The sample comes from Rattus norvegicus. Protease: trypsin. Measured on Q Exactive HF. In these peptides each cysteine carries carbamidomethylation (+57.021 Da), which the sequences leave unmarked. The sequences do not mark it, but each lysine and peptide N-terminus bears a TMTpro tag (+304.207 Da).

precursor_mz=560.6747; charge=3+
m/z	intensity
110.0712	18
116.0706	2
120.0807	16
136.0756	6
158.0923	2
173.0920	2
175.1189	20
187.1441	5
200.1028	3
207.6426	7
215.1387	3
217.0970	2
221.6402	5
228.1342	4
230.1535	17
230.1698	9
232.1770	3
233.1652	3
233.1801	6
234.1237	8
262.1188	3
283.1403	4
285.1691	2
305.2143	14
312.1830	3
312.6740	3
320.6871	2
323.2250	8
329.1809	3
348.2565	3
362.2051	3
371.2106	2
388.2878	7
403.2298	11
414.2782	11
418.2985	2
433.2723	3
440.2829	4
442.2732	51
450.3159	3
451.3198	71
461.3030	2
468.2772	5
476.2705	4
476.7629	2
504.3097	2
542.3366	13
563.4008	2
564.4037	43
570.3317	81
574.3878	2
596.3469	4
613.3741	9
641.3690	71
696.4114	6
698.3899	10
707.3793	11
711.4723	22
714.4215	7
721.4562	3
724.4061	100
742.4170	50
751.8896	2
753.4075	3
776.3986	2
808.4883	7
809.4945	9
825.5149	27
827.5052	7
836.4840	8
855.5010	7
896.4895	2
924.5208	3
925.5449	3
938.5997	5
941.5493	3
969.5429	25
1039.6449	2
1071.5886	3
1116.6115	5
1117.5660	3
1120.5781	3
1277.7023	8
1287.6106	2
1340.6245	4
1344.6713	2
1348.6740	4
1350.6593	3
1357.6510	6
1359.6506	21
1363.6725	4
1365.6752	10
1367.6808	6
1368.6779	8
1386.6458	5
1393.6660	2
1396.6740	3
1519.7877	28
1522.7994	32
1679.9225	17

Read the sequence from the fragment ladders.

Neutral precursor mass: 1679.002 Da, from m/z 560.6747 at charge 3+.

y ladder, starting at 19.018 for water plus a proton, read from the C-terminus:
y1 451.3198: +432.3020 = K(+304.21)
y2 564.4037: +113.0839 = L/I
y3 711.4723: +147.0686 = F
y4 825.5149: +114.0426 = N
y5 938.5997: +113.0848 = L/I
y6 1039.6449: +101.0452 = T
MH+ minus the last y ion: 640.36 = a stretch that the mass alone does not identify

The b ions, taken from the N-terminus, build up from a proton (1.007):
b1 442.2732: +441.2659 = H with the terminal +304.21
b2 570.3317: +128.0585 = Q
b3 641.3690: +71.0373 = A
b4 742.4170: +101.0480 = T
b5 855.5010: +113.0840 = L/I
b6 969.5429: +114.0419 = N
b7 1116.6115: +147.0686 = F
From the last b ion to the whole peptide (MH+, less water): 545.39 = a gap that fits K(+304.21) + L/I (order open)

The peptide comes out as HQATINFLK, calculated mass 1679.002 Da. These steps cannot tell L from I.

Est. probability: 0.99
Peaks accounted for: 110.0712 (imm H), 120.0807 (imm F), 173.0920 (int(AT)), 187.1441 (int(TI-CO)), 200.1028 (int(QA)), 215.1387 (int(TI)), 221.6402 (b1++), 228.1342 (int(IN)), 234.1237 (int(NF-CO)), 262.1188 (int(NF)), 305.2143 (intact tag), 312.1830 (b3-H2O++), 312.6740 (b3-NH3++), 329.1809 (int(TIN)), 414.2782 (a1), 442.2732 (b1), 451.3198 (y1), 476.2705 (b6-H2O++), 476.7629 (b6-NH3++), 542.3366 (a2), 564.4037 (y2), 570.3317 (b2), 613.3741 (a3), 641.3690 (b3), 711.4723 (y3), 714.4215 (a4), 724.4061 (b4-H2O), 742.4170 (b4), 808.4883 (y4-NH3), 825.5149 (y4), 827.5052 (a5), 855.5010 (b5), 938.5997 (y5), 941.5493 (a6), 969.5429 (b6), 1039.6449 (y6), 1116.6115 (b7)